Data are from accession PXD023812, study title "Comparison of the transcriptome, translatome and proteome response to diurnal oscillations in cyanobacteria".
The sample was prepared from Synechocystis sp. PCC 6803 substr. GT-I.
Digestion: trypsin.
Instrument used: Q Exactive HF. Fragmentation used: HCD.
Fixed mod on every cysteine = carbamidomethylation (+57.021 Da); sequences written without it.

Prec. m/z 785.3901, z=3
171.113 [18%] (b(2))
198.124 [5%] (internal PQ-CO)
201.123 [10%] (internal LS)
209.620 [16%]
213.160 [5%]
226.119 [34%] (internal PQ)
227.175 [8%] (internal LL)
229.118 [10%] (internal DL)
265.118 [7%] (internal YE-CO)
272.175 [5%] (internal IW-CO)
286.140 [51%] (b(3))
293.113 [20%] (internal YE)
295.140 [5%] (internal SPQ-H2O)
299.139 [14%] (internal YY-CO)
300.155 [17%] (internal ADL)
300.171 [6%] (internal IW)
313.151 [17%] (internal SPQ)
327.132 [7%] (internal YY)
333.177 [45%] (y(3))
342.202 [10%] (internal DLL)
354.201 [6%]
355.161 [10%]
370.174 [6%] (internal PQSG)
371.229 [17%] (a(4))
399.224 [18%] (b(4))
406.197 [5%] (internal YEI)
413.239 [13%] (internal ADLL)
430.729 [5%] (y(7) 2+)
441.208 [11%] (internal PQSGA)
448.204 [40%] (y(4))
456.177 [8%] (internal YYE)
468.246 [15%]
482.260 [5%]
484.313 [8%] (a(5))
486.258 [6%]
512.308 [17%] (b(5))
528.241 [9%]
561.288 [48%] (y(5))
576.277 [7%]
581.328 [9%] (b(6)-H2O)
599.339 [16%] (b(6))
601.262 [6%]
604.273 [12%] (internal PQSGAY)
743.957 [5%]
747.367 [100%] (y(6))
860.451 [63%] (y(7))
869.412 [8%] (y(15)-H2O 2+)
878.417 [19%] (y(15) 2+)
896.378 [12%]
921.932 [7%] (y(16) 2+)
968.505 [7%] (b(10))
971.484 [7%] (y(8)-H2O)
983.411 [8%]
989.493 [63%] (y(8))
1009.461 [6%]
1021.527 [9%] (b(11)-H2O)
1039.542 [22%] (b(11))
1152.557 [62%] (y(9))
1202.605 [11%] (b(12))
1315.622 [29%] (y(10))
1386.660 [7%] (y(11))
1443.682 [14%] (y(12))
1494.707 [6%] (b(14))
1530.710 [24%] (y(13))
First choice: VADLLSPQSGAYYEIWLDGEK
Conf.: 99%
Modifications: none | Molecular formula: C108H160N24O35 | Monoisotopic mass: 2353.1478 Da | Source protein: Sulfite reductase [ferredoxin] (sir, P72854) | Position in protein: 169-189 | Taxon: Synechocystis sp. | Order not shown by the fragments: V1-A2, P7-Q8, G19-K21